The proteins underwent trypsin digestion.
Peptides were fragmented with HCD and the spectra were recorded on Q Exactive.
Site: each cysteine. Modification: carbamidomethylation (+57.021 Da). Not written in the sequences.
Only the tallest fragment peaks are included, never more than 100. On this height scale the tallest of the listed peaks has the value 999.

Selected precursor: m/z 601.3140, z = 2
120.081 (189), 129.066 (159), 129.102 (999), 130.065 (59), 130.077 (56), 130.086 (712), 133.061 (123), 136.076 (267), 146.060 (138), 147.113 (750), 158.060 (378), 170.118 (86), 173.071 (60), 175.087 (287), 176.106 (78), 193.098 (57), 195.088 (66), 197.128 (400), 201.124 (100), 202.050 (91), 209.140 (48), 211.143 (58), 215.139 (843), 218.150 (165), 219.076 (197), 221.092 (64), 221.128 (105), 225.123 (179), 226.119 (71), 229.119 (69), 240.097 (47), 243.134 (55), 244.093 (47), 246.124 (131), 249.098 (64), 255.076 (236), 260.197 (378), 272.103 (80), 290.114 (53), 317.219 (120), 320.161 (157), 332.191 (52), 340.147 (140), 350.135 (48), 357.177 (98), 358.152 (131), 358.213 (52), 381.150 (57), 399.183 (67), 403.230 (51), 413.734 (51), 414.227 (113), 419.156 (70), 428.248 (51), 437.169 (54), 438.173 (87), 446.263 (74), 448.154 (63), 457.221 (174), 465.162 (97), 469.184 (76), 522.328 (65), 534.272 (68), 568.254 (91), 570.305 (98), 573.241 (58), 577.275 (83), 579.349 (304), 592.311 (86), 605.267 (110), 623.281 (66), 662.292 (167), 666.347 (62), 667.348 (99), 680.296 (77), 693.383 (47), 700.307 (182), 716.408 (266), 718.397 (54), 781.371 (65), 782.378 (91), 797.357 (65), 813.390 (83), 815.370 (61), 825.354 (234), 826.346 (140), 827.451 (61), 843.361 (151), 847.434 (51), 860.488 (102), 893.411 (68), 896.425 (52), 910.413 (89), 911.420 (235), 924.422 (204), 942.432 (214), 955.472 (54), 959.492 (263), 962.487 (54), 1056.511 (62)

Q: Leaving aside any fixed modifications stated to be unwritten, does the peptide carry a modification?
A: Nope.

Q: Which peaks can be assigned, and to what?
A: y1 = 147.113; y2 = 260.197; y4 = 522.328; y5 = 579.349; y6 = 716.408; y8 = 959.492; b2 = 243.134; b5 = 623.281; b6 = 680.296; b7 = 843.361; b8 = 942.432; y1-H2O = 129.102; y1-NH3 = 130.086; y7-NH3^2+ = 414.227; b2-H2O = 225.123; b3-H2O = 340.147; b5-H2O = 605.267; b6-H2O = 662.292; b7-H2O = 825.354; b8-H2O = 924.422; a2 = 215.139; a7 = 815.370; parent-H2O^2+ = 592.311; internal-GY-CO = 193.098; internal-HG = 195.088; internal-ID-CO = 201.124; internal-GY = 221.092; internal-ID = 229.119; internal-DQ = 244.093; internal-GYV = 320.161; internal-IDQ = 357.177; internal-HGY = 358.152; internal-DQH = 381.150; internal-DQHG = 438.173; internal-HGYV = 457.221; immonium Y = 136.076

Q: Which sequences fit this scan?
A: EIDQHGYVIK (high)

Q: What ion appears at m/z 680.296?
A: The signal at m/z 680.296 is annotated b6: the first 6 residues (EIDQHG), charge 1+.

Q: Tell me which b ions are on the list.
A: b2, b5, b6, b7 and b8.